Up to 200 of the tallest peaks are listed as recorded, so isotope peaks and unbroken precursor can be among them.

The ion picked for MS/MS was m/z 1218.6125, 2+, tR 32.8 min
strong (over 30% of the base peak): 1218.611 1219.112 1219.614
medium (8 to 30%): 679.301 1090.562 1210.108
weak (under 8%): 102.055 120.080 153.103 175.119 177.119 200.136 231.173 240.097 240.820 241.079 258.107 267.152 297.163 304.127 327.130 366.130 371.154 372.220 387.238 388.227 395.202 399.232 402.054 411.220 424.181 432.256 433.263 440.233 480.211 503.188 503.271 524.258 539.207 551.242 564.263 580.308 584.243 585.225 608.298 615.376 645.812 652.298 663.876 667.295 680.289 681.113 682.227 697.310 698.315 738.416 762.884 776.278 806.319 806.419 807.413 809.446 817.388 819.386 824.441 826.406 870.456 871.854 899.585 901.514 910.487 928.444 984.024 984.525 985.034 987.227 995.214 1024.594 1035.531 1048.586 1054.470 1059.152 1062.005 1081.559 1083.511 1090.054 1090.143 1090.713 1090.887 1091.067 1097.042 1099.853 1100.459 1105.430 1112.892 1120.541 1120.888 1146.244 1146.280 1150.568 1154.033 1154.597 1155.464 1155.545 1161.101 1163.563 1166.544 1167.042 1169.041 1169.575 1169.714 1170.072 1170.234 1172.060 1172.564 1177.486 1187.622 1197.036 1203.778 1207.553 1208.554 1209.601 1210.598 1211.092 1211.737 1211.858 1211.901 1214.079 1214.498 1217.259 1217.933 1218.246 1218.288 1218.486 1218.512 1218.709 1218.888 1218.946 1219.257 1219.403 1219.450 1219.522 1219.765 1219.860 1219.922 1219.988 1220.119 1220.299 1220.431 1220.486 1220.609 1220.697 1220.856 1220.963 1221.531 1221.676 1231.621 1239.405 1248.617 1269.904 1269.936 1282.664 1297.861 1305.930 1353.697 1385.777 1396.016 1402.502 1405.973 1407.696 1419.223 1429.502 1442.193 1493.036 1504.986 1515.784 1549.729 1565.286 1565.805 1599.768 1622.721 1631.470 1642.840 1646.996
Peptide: EQPDNIPAFAAAYFENLLEKR
Confidence: 0.90
Molecular formula: C111H166N28O34 | Theoretical neutral mass: 2435.2121 Da | Share of listed intensity explained: 28% | Backbone bonds with an ion: 11 of 20 | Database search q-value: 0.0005 | Organism: Equus caballus | Order taken from the database: E1-Q2, P3-D4, A8-A10, A12-Y13, E15-L18, E19-K20
Annotated peaks: 102.055 = a1, 120.080 = Imm-F, 175.119 = y1, 240.097 = b2-H2O, 241.079 = b2-NH3, 258.107 = b2, 327.130 = internal-PDN, 432.256 = y3, 584.243 = b5, 679.301 = b6-H2O, 680.289 = b6-NH3, 697.310 = b6, 698.315 = b6 iso1, 870.456 = y15++, 901.514 = y7, 984.024 = y17++, 984.525 = y17++ iso1, 985.034 = y17++ iso2, 1048.586 = y8, 1081.559 = y19-NH3++, 1083.511 = b10, 1090.054 = y19++, 1090.562 = y19++ iso1, 1091.067 = y19++ iso2, 1207.553 = b12-H2O, 1208.554 = b12-H2O iso1, 1209.601 = precursor-H2O++, 1210.108 = precursor-NH3++, 1218.611 = precursor++, 1282.664 = y10, 1353.697 = y11, 1642.840 = y14

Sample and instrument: The analysed material came from Equus caballus. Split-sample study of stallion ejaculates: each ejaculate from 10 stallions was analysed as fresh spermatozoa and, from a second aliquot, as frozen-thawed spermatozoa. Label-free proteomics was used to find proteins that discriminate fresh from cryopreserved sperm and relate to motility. Experimental condition: material: spermatozoa; method: reversed-phase UHPLC, positive ESI, Q-TOF, auto MS/MS, label-free. Proteins were digested with trypsin. MS2 fragmentation method: CID.